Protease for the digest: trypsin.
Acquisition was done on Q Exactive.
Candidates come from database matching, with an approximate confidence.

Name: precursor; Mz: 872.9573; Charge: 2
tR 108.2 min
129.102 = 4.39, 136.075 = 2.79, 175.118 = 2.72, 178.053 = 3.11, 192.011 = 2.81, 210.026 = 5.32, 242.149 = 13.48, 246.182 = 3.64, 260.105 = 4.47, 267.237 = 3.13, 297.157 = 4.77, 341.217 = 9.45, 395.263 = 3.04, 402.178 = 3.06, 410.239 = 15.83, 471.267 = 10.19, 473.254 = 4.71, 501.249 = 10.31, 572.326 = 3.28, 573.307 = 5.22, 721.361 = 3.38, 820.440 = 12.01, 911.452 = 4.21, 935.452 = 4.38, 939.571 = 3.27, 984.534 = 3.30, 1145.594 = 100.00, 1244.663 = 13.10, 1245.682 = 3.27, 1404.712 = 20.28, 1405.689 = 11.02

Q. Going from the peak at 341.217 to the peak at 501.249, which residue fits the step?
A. The gap comes to 160.032. The residue that fits is cysteine (C) with carbamidomethylation, residue mass 160.031.

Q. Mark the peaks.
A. 175.118: y1; 471.267: y4; 721.361: y6; 820.440: y7; 935.452: y8; 1145.594: y10; 573.307: y10++; 1244.663: y11; 1404.712: y12; 242.149: b3; 341.217: b4; 501.249: b5; 473.254: a5; 260.105: internal-VC[Carbamidomethyl]; 297.157: internal-PAQ; 136.075: Y immonium

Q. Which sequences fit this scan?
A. AGLVC[Carbamidomethyl]VPLDVSYPAQR
Conf.: 99%